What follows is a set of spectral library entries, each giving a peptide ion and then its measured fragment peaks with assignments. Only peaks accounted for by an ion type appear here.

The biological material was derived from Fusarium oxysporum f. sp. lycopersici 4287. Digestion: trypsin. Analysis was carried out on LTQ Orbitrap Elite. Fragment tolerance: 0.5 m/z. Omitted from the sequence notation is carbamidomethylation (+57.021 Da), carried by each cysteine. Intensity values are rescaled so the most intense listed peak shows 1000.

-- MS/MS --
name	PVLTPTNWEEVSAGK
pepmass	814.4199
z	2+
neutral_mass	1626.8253
         idx      peak_mz        Abund   Annotation
           1       169.17         1000           a2
           2       197.21          986           b2
           3      1217.72          451          y11
           4       310.23          346           b3
           5       609.41          224           b6
           6       362.26          206           y4
           7       129.17          200       y1-H2O
           8       411.31          168           b4
           9       590.37          143           y6
          10      1218.72          123      y11 M+1
          11       393.24          119       b4-H2O
          12       719.40          103           y7
          13       275.15          101           y3
          14       707.65          101  y13-H2O(2+)
          15       461.27          100           y5
          16       204.13           97           y2
          17       905.53           83           y8
          18      1318.83           80          y12
Reliability: 99%